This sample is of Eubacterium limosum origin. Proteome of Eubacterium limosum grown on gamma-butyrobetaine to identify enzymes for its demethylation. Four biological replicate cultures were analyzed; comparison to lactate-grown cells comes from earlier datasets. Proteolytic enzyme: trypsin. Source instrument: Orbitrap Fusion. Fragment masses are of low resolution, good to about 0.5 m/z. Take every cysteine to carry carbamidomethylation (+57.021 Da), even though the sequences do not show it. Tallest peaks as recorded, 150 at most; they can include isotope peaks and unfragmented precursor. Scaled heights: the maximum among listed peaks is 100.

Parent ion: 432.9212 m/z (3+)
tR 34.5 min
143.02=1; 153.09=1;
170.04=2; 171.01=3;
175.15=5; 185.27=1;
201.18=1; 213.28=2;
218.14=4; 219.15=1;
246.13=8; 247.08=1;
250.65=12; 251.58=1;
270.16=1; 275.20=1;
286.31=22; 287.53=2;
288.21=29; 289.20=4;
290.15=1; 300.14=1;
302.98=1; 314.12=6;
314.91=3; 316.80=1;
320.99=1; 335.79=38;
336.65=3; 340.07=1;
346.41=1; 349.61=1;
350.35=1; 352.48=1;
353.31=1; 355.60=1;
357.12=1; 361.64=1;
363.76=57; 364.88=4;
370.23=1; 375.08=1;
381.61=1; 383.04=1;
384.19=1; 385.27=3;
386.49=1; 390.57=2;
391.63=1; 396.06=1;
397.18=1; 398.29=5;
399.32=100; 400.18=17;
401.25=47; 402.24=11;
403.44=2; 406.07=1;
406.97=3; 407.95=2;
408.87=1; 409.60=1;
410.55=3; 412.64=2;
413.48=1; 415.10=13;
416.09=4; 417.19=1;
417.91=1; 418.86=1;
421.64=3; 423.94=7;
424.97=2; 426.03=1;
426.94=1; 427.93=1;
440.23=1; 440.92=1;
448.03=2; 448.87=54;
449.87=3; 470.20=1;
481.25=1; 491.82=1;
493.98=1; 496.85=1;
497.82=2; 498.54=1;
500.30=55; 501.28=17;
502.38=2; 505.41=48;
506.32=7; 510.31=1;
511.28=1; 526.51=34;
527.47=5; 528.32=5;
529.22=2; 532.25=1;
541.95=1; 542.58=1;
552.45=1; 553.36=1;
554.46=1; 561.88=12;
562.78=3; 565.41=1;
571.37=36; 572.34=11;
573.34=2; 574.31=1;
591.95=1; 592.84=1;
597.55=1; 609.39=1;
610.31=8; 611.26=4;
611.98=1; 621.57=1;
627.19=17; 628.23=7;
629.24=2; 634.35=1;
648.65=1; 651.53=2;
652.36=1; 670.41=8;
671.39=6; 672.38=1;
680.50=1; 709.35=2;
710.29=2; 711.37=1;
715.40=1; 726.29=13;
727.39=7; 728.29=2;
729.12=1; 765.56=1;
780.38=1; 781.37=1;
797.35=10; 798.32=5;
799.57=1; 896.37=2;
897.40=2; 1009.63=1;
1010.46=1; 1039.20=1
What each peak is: 175.15: y1, 288.21: y2, 401.25: y3, 500.30: y4, 250.65: y4++, 571.37: y5, 286.31: y5++, 670.41: y6, 335.79: y6++, 385.27: y7++, 526.51: y11++, 246.13: b2, 528.32: b6, 627.19: b7, 314.12: b7++, 726.29: b8, 363.76: b8++, 797.35: b9, 399.32: b9++, 896.37: b10, 448.87: b10++, 505.41: b11++, 561.88: b12++, 218.14: a2, 402.24: y3 isotope, 501.28: y4 isotope, 529.22: b6 isotope, 572.34: y5 isotope, 628.23: b7 isotope, 727.39: b8 isotope, 798.32: b9 isotope
Best match: NMGPAGVVAVIIR [99%]
PTMs: none | Precursor mass error: +2.6 ppm | Precursor neutral mass: 1295.742 Da